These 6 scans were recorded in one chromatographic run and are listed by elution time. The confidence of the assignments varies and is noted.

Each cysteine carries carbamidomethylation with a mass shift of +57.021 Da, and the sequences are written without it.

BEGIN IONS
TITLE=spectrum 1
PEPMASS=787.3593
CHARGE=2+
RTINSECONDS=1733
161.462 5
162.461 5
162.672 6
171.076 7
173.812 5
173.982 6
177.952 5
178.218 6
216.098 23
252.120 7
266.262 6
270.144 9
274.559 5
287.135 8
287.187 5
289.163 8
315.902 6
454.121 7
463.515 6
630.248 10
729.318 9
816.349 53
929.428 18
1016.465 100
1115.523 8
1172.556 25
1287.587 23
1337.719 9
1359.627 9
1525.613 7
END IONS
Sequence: NTADGVSISVN(-nh3)DENR 65%; alternatively NTADGVSISVNDEN(-nh3)R 5%
The fragments leave the site open.
What each peak is for the leading candidate:
m/z 216.098: b2+
m/z 287.135: b3+
m/z 289.163: y2+
m/z 630.248: y5+
m/z 729.318: y6+
m/z 816.349: y7+
m/z 929.428: y8+
m/z 1016.465: y9+
m/z 1115.523: y10+
m/z 1172.556: y11+
m/z 1287.587: y12+

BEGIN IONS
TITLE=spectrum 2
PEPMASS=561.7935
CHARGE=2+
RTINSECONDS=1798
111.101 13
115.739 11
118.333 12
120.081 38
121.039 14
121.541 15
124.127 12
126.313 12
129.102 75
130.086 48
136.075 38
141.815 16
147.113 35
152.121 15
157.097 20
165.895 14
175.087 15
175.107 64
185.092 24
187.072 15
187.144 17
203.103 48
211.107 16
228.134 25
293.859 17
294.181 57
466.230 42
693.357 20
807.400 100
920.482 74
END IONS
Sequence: TTLNNIGDFK 99%
Calculated mass: 1121.5717 Da
Error: +0.7 ppm
Matched intensity: 71%
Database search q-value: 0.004
From protein: Candidate beta-1,3-glucanase Glycoside hydrolase family 16 (Fjoh_4177, A5FC91)
Order not shown by the fragments: N5-I6, G7-D8
What each peak is:
m/z 120.081: F immonium
m/z 129.102: y1-H2O+
m/z 130.086: y1-NH3+
m/z 147.113: y1+
m/z 175.107: a2+
m/z 185.092: b2-H2O+
m/z 203.103: b2+
m/z 228.134: internal LN
m/z 294.181: y2+
m/z 466.230: y4+
m/z 693.357: y6+
m/z 807.400: y7+
m/z 920.482: y8+

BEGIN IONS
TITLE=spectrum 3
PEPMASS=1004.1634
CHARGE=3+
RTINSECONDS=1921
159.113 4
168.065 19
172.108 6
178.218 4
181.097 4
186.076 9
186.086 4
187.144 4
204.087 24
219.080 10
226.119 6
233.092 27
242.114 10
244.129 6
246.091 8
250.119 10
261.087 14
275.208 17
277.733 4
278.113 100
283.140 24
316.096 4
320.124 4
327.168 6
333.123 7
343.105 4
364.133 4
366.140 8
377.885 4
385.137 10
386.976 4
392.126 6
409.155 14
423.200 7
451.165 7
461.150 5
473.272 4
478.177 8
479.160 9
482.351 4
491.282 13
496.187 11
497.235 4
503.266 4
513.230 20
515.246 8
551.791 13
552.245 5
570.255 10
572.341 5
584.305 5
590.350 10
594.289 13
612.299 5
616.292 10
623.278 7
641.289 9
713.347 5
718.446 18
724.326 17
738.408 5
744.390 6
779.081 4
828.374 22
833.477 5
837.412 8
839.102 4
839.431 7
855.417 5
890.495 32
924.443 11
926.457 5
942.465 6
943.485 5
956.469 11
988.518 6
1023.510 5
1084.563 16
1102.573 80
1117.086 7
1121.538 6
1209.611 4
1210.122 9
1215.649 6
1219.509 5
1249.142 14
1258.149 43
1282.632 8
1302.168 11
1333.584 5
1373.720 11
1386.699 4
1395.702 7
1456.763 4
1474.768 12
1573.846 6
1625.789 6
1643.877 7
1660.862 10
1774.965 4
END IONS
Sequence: YNMSPGQGTEATISVTGTLPN(deam)GDKVTDKK 98%
Calculated mass: 3009.4601 Da
Error: +2.7 ppm
Matched intensity: 60%
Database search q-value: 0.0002
From protein: GldM (gldM, A5FIT0)
Order not shown by the fragments: Y1-N2, G6-Q7, G8-I13, G17-T18, T26-D27
What each peak is:
m/z 186.086: internal GQ
m/z 219.080: internal MS
m/z 242.114: internal SPG
m/z 244.129: internal DK
m/z 246.091: internal NM
m/z 250.119: a2+
m/z 261.087: b2-NH3+
m/z 275.208: y2+
m/z 278.113: b2+
m/z 283.140: internal PGQ
m/z 333.123: internal NMS
m/z 385.137: internal PN(deam)GD
m/z 392.126: b3-NH3+
m/z 409.155: b3+
m/z 473.272: y4-H2O+
m/z 478.177: b4-H2O+
m/z 479.160: b4-NH3+
m/z 491.282: y4+
m/z 496.187: b4+
m/z 503.266: y9++
m/z 513.230: internal PN(deam)GDK
m/z 551.791: y10++
m/z 570.255: internal PGQGTE
m/z 572.341: y5-H2O+
m/z 590.350: y5+
m/z 612.299: internal PN(deam)GDKV
m/z 718.446: y6+
m/z 833.477: y7+
m/z 890.495: y8+
m/z 1084.563: y10-H2O+
m/z 1102.573: y10+
m/z 1117.086: y22++
m/z 1209.611: y24++
m/z 1210.122: y24++ iso1
m/z 1215.649: y11+
m/z 1219.509: b12-H2O+
m/z 1249.142: y25-H2O++
m/z 1258.149: y25++
m/z 1333.584: b13-NH3+
m/z 1373.720: y13+
m/z 1456.763: y14-H2O+
m/z 1474.768: y14+
m/z 1573.846: y15+
m/z 1660.862: y16+

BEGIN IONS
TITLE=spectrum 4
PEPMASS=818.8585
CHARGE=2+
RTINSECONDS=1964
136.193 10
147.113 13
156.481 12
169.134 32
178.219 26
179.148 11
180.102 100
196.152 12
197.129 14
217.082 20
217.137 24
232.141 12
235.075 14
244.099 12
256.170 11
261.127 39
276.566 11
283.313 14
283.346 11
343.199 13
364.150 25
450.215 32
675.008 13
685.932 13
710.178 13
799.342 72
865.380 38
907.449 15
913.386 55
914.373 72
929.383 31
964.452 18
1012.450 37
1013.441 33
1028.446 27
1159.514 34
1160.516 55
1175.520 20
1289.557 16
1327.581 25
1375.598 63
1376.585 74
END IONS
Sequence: IM(ox)SEFVN(deam)GYESMGR 80%; alternatively IM(ox)SEFVNGYESMGR via the M+1 peak 10%
Deamidation and a 13C precursor both add about 1 Da.
From protein: Cytokinin riboside 5'-monophosphate phosphoribohydrolase (Fjoh_4510, A5FBB5)
What each peak is for the leading candidate:
m/z 197.129: b2-CH4SO+
m/z 232.141: y2+
m/z 261.127: b2+
m/z 364.150: internal SEF
m/z 450.215: y4+
m/z 799.342: y7+
m/z 914.373: y8+
m/z 1013.441: y9+
m/z 1160.516: y10+
m/z 1289.557: y11+
m/z 1376.585: y12+

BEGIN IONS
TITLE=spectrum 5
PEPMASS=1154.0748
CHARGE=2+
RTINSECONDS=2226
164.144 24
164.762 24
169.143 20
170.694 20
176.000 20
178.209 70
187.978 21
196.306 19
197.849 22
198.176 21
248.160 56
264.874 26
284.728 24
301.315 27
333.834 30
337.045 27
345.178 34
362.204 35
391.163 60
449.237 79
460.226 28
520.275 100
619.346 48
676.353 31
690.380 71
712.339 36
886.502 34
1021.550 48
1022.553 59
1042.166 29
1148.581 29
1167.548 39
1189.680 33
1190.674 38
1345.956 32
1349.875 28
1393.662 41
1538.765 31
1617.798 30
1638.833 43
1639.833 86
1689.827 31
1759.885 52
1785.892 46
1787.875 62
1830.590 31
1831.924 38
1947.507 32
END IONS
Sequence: YSSALFGYNN(deam)RFPVAVASNTK 85%
Calculated mass: 2306.1331 Da
Error: +0.8 ppm
Matched intensity: 44%
From protein: Uncharacterized protein (Fjoh_0601, A5FMD1)
Order not shown by the fragments: Y1-L5, G7-N10, R11-F12, P13-V14, T20-K21
What each peak is:
m/z 248.160: y2+
m/z 345.178: y3-NH3+
m/z 362.204: y3+
m/z 391.163: b4-H2O+
m/z 449.237: y4+
m/z 520.275: y5+
m/z 619.346: y6+
m/z 690.380: y7+
m/z 886.502: y9+
m/z 1189.680: y11+
m/z 1190.674: y11+ iso1
m/z 1617.798: b14+
m/z 1638.833: y15+
m/z 1759.885: a16+
m/z 1785.892: y16+
m/z 1787.875: b16+

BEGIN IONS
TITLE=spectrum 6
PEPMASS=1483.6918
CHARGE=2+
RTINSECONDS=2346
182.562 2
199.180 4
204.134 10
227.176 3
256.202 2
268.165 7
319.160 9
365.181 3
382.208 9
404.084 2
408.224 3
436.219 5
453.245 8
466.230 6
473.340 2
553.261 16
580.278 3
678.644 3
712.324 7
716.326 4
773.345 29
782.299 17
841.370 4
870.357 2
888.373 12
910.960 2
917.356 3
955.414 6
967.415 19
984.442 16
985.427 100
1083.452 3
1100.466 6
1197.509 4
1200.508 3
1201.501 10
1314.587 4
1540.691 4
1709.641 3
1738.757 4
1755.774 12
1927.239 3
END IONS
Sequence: IIPGLNAGSDENQNTQITDPN(deam)GYSFDGK 90%
Calculated mass: 2965.3577 Da
Error: +3.8 ppm
Matched intensity: 68%
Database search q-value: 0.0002
From protein: VWFA domain-containing protein (Fjoh_2058, A5FI82)
Order not shown by the fragments: P3-Q16, T18-D19, G27-K28
What each peak is:
m/z 199.180: a2+
m/z 204.134: y2+
m/z 227.176: b2+
m/z 268.165: internal IPG
m/z 319.160: y3+
m/z 382.208: internal PGLN
m/z 453.245: internal PGLNA
m/z 466.230: y4+
m/z 553.261: y5+
m/z 716.326: y6+
m/z 773.345: y7+
m/z 870.357: y8-H2O+
m/z 888.373: y8+
m/z 967.415: y9-H2O+
m/z 985.427: y9+
m/z 1201.501: y11+
m/z 1314.587: y12+

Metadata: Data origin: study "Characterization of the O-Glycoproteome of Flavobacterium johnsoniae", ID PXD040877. Derived from Flavobacterium johnsoniae UW101. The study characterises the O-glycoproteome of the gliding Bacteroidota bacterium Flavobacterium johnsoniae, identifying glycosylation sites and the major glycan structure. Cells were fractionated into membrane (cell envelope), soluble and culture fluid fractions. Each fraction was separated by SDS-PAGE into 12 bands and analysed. Conditions of this sample: strain: UW101; extract: SDS-PAGE gel bands, trypsin digest. Digestion: trypsin. Source instrument: Orbitrap Fusion Lumos.